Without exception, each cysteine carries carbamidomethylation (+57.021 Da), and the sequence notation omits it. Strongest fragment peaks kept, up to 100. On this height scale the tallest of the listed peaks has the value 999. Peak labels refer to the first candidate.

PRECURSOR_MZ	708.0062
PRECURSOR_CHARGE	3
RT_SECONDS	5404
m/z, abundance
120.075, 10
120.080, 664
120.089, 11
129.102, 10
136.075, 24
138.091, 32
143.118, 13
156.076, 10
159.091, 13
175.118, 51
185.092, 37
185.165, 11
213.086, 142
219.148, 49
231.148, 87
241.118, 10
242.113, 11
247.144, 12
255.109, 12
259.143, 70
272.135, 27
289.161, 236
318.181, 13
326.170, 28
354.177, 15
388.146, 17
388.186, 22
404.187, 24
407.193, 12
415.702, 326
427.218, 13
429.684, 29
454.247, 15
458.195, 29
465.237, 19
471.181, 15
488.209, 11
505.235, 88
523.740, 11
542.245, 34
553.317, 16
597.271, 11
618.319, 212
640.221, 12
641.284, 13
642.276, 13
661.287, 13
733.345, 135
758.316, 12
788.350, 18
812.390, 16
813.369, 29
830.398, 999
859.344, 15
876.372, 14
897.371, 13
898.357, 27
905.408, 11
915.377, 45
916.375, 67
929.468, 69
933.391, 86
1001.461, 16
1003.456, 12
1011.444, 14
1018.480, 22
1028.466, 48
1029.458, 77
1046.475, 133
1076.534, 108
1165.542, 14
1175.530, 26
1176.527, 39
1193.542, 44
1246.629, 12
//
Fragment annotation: no ion series assigned
Putative IDs: unassigned

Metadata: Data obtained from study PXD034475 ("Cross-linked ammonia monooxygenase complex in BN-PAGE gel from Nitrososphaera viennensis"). The sample was taken from Nitrososphaera viennensis EN76. Digestion protease: trypsin. Instrument = Q Exactive HF; fragmentation = HCD.